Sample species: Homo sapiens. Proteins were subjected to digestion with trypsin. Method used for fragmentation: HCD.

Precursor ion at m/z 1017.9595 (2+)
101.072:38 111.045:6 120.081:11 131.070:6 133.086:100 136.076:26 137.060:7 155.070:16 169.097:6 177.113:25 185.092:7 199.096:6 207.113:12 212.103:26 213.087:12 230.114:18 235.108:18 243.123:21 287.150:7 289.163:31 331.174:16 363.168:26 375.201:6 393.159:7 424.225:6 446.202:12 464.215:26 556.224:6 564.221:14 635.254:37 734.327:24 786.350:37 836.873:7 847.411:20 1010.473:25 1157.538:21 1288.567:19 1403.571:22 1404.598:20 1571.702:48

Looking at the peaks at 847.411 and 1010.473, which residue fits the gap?
The gap equals 163.062 and corresponds to tyrosine (Y), which has a residue mass of 163.063.

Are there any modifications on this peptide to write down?
Yes, report deamidation on N7 and carbamidomethylation on C14.

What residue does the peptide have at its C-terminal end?
That is arginine (R).

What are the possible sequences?
YAQTPAN[Deamidated]MFYIVAC[Carbamidomethyl]DNR
Chance of being right: 0.99

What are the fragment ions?
101.072 imm. Q | 120.081 imm. F | 136.076 imm. Y | 169.097 int PA | 207.113 a2 | 212.103 int QT-H2O | 230.114 int QT | 235.108 b2 | 289.163 y2 | 363.168 b3 | 424.225 int FYI | 446.202 b4-H2O | 464.215 b4 | 564.221 y4 | 635.254 y5 | 734.327 y6 | 786.350 y13(2+) | 836.873 y14(2+) | 847.411 y7 | 1010.473 y8 | 1157.538 y9 | 1571.702 y13

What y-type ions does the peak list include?
y2, y4, y5, y6, y7, y8, y9, y13 and y14.

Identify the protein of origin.
Non-secretory ribonuclease (RNASE2, P10153), residues 125 to 141.